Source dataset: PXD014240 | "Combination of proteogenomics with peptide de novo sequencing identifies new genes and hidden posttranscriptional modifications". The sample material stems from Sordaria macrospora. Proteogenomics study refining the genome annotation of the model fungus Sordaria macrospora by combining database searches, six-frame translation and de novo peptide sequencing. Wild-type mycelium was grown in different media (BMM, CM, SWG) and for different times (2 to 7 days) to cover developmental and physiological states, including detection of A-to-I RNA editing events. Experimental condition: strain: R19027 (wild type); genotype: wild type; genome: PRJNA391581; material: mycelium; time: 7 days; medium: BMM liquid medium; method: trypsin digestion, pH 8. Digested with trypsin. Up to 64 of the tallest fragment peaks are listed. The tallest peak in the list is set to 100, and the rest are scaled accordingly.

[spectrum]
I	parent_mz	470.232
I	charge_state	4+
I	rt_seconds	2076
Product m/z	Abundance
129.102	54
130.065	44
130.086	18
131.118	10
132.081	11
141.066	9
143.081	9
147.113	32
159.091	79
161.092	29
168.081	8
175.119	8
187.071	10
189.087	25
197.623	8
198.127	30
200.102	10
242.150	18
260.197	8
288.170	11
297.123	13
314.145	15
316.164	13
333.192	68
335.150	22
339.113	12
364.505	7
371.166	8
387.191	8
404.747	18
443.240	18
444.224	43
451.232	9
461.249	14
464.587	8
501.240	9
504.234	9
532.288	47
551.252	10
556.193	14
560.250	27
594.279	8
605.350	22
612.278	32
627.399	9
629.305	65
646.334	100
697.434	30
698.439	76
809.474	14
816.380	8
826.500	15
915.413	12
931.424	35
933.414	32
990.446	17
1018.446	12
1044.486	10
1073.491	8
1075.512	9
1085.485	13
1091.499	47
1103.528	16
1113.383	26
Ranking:
- TSDKEKEDWLNAQWK [firm]
Elemental formula: C83H124N22O28
Calculated mass: 1876.8955 Da
Share of listed intensity explained: 49%
Cleavages seen: 8 of 14
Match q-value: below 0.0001
From protein: DNA/RNA-binding domain-containing protein (SMACR_01298, A0A8S9A095)
Taxon: Sordaria macrospora
Observed mass: 1876.899 Da
Residues the ladder does not order: T1-S2, D3-D8
Identified fragments:
| m/z | ion |
|---|---|
| 129.102 | y1-H2O |
| 130.086 | y1-NH3 |
| 147.113 | y1 |
| 159.091 | imm W |
| 161.092 | a2 |
| 189.087 | b2 |
| 200.102 | int AQ |
| 314.145 | int NAQ |
| 316.164 | y2-NH3 |
| 333.192 | y2 |
| 443.240 | y3-H2O |
| 444.224 | y3-NH3 |
| 461.249 | y3 |
| 532.288 | y4 |
| 560.250 | b9++ |
| 629.305 | y5-NH3 |
| 646.334 | y5 |
| 915.413 | b8-H2O |
| 933.414 | b8 |